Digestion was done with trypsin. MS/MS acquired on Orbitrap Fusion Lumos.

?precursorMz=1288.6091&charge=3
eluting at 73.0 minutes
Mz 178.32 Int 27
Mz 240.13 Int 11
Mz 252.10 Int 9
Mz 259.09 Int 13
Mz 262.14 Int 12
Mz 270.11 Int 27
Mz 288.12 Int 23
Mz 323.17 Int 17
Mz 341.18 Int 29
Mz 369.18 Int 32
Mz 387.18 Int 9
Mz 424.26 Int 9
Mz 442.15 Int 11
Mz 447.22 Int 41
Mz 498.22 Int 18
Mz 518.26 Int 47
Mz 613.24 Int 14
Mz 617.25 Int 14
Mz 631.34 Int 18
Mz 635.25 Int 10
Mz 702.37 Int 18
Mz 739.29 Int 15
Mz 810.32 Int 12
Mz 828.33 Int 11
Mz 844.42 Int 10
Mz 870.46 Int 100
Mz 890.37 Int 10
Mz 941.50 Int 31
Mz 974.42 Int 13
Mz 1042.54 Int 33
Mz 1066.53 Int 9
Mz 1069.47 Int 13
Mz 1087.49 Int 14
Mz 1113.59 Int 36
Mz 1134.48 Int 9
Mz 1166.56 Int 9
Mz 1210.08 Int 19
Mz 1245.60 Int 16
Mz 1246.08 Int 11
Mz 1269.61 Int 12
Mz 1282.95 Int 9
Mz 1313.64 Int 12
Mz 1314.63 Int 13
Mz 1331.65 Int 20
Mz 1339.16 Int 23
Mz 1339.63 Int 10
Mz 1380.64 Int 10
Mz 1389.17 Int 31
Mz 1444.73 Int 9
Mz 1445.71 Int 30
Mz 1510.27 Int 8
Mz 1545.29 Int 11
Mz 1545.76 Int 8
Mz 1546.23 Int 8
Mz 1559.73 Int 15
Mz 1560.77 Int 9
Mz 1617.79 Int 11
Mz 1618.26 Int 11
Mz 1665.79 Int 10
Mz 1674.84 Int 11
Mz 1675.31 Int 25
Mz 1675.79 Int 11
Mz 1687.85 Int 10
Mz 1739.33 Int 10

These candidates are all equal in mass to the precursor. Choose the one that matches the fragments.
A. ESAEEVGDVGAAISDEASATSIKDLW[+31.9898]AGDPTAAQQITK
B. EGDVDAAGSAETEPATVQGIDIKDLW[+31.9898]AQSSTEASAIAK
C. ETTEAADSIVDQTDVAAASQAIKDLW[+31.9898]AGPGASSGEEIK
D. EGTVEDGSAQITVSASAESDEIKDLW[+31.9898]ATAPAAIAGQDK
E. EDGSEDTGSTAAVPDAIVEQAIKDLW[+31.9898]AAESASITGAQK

D

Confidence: 90%
Peak labels: 262.14 (y2), 447.22 (y4), 518.26 (y5), 631.34 (y6), 702.37 (y7), 870.46 (y9), 941.50 (y10), 1042.54 (y11), 1113.59 (y12), 1331.65 (y13), 1444.73 (y14), 1687.85 (y16), 844.42 (y16^2+), 1066.53 (y20^2+), 1166.56 (y22^2+), 1210.08 (y23^2+), 1245.60 (y24^2+), 1389.17 (y27^2+), 1445.71 (y28^2+), 1739.33 (y34^2+), 288.12 (b3), 387.18 (b4), 974.42 (b10), 1087.49 (b11), 1313.64 (y13-H2O), 1314.63 (y13-NH3), 1665.79 (y33-H2O^2+), 270.11 (b3-H2O), 369.18 (b4-H2O), 498.22 (b5-H2O), 613.24 (b6-H2O), 828.33 (b9-H2O), 1069.47 (b11-H2O), 240.13 (internal APA), 341.18 (internal ATAP), 424.26 (internal PAAIA)